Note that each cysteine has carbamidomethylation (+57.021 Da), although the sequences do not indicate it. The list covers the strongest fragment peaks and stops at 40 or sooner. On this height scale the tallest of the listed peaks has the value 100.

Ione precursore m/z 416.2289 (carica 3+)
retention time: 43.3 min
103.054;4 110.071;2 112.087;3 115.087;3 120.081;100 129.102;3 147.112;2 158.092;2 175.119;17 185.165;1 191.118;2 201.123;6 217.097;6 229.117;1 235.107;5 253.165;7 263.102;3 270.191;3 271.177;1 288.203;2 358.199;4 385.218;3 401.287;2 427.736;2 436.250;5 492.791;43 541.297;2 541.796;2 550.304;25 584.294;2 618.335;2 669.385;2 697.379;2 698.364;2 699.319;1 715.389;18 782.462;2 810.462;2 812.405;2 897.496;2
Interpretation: FDLRPGCIIR
Assignment confidence: confident
Molecular formula: C55H91N17O14S
Monoisotopic mass: 1245.6652 Da
Precursor error: -0.3 ppm
Cleavages seen: 8 of 9
Protein: S-adenosylmethionine synthase (PHATRDRAFT_bd913, B7S466)
Protein positions: 342-351
Organism: Phaeodactylum tricornutum
Stretches of unproven order: G6-C7
Peaks accounted for:
m/z 112.087: R-NH3 immonium
m/z 120.081: F immonium
m/z 158.092: y1-NH3+
m/z 175.119: y1+
m/z 201.123: DL-CO internal
m/z 229.117: DL internal
m/z 235.107: a2+
m/z 263.102: b2+
m/z 270.191: y2-H2O+
m/z 271.177: y2-NH3+
m/z 288.203: y2+
m/z 358.199: y6++
m/z 385.218: DLR internal
m/z 401.287: y3+
m/z 427.736: y7-NH3++
m/z 436.250: y7++
m/z 492.791: y8++
m/z 541.297: y9-H2O++
m/z 541.796: y9-NH3++
m/z 550.304: y9++
m/z 618.335: y5+
m/z 698.364: y6-NH3+
m/z 715.389: y6+

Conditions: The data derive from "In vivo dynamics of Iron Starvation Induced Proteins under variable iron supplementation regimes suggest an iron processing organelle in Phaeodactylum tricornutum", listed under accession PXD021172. Sample source (organism): Phaeodactylum tricornutum. The sample: material: cells. The digestion used trypsin. The mass spectrometer used for acquisition was Q Exactive Plus.